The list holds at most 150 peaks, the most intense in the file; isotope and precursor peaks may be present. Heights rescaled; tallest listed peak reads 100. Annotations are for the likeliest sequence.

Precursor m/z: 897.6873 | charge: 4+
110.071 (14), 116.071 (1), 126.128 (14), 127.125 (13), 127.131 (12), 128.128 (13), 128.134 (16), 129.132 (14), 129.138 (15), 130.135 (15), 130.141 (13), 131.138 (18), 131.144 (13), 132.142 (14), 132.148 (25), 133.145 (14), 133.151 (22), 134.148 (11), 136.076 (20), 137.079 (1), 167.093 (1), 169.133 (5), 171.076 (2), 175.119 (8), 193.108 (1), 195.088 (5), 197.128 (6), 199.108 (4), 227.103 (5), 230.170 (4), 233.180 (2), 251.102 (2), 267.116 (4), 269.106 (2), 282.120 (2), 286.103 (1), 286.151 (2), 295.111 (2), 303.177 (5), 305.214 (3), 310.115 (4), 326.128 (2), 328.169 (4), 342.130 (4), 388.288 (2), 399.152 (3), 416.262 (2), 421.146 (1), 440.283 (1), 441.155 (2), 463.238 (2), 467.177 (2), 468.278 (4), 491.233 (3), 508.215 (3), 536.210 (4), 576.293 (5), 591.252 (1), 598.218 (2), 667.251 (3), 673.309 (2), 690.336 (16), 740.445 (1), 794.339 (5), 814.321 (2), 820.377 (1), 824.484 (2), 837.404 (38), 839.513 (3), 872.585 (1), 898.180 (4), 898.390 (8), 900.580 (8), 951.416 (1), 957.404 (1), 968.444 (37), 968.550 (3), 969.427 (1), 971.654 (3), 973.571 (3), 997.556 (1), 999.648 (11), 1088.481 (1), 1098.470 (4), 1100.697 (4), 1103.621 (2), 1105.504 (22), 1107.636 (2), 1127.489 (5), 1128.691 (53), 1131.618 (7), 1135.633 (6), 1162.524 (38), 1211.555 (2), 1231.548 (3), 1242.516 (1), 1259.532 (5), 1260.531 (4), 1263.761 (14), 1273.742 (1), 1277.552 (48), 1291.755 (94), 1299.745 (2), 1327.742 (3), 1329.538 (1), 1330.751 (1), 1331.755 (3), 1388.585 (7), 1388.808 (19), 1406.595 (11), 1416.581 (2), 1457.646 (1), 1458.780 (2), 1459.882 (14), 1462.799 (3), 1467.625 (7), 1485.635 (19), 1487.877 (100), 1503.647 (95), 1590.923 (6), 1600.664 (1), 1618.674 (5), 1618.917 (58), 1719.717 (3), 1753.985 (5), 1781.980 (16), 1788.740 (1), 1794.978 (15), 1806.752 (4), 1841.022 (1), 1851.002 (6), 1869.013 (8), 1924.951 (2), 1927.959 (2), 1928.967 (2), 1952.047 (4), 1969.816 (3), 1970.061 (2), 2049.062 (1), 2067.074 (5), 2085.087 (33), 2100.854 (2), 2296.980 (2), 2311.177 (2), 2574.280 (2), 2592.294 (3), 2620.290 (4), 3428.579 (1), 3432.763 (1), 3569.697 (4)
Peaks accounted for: 1487.88 = b7; 1503.65 = y12; 1291.76 = b5; 1618.92 = b8; 1128.69 = b4; 1277.55 = y10; 1162.52 = y9; 837.40 = y6; 968.44 = y7; 2085.09 = b12; 132.15 = reporter; 133.15 = reporter; 1105.50 = y8; 136.08 = Imm-Y; 1485.64 = y12-H2O; 1388.81 = b6; 131.14 = reporter; 690.34 = y5; 128.13 = reporter; 1781.98 = b9; 130.14 = reporter; 129.14 = reporter; 129.13 = reporter; 1459.88 = a7; 110.07 = Imm-H; 126.13 = reporter; 132.14 = reporter; 1263.76 = a5; 133.15 = reporter; 131.14 = reporter; 130.14 = reporter; 127.13 = reporter; 128.13 = reporter; 127.13 = reporter; 999.65 = b3; 134.15 = reporter; 1406.60 = y11; 900.58 = b2; 175.12 = y1; 1869.01 = b10; 1388.59 = y11-H2O; 1851.00 = b10-H2O; 1590.92 = a8; 197.13 = internal PV; 576.29 = y4; 1618.67 = y13; 2067.07 = b12-H2O; 227.10 = internal PE; 169.13 = internal PV-CO; 1753.99 = a9; 195.09 = internal GH; 303.18 = y2; 1806.75 = y15; 536.21 = internal PEN(deam)GH; 1100.70 = a4; 468.28 = b1; 199.11 = internal PE-CO; 342.13 = internal DPE; 328.17 = internal PVM; 267.12 = internal MY-CO; 310.12 = internal N(deam)GH; 2620.29 = b17; 1952.05 = b11-H2O; 2592.29 = a17; 971.65 = a3; 667.25 = internal PEN(deam)GHM; 1719.72 = y14; 1969.82 = y16; 305.21 = intact tag; 491.23 = internal YPVM; 399.15 = internal PEN(deam)G; 295.11 = internal MY; 416.26 = y3; 251.10 = internal YS; 2296.98 = y19; 269.11 = internal HM; 467.18 = internal YSTD; 824.48 = internal K(tmtpro)VEY; 286.15 = y2-NH3; 326.13 = internal GHM; 441.16 = internal N(deam)GHM; 2311.18 = b14; 2100.85 = y17; 1970.06 = b11; 673.31 = y5-NH3; 137.08 = Imm-Y isotope; 167.09 = internal GH-CO; 1600.66 = y13-H2O; 1841.02 = a10; 820.38 = y6-NH3; 872.59 = a2; 1788.74 = y15-H2O; 951.42 = y7-NH3; 1088.48 = y8-NH3; 440.28 = a1; 1273.74 = b5-H2O
Proposed sequence: (tmtpro)-YK(tmtpro)VEYPVMYSTDPEN(deam)GHMFNC(cam)IQR
ID confidence: 99%
Calculated monoisotopic mass: 3586.7180 Da
Precursor error: +0.6 ppm
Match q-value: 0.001
Source protein: Microsomal glutathione S-transferase 3 (Mgst3, D4ADS4)
Location: 105-128
Protein's organism: Rattus norvegicus
Neutral mass: 3586.720 Da
Order not shown by the fragments: none

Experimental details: The analysed material came from Rattus norvegicus. The digesting enzyme was trypsin. The peptides were measured on Q Exactive HF.